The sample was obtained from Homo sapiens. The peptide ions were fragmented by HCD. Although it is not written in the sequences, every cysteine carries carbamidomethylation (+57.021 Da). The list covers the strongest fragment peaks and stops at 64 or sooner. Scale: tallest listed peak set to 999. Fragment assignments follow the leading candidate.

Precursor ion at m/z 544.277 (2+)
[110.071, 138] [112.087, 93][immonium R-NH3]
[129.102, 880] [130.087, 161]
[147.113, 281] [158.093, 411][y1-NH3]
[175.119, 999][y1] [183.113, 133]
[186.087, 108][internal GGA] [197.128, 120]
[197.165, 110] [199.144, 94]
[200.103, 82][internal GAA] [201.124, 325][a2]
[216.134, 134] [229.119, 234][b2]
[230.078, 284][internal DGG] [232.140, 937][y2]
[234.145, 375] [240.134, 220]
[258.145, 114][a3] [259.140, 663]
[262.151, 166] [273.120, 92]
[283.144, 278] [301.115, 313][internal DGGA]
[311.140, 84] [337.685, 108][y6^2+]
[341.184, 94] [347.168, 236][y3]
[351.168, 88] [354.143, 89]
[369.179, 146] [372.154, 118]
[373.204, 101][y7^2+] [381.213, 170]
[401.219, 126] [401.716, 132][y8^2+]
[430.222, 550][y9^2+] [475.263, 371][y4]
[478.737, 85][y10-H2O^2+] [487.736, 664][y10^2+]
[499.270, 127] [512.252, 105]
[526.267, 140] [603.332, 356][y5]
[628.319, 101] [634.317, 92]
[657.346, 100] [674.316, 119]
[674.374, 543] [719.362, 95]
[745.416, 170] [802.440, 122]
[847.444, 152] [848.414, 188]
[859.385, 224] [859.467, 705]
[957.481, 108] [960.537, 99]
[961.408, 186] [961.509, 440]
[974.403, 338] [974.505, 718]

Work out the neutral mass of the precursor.
1086.539 Da, obtained as 2 × (m/z − 1.00728).

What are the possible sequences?
IDGGAAQKDGR (99%)

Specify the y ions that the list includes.
y1, y2, y3, y4, y5, y6, y7, y8, y9 and y10.